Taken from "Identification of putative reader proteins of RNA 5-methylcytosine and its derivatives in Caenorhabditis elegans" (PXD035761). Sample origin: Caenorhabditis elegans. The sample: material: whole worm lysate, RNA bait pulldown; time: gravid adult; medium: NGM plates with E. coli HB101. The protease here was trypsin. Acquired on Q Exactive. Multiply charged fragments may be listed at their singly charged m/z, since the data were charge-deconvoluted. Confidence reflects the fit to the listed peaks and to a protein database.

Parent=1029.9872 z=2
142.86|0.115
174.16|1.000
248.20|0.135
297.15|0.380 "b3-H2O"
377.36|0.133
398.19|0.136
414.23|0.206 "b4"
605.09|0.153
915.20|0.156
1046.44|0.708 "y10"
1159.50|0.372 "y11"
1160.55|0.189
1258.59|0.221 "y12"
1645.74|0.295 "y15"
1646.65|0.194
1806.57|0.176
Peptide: INSVLNC[Carbamidomethyl]VISFDSSSSSDK
Chance of being right: 0.60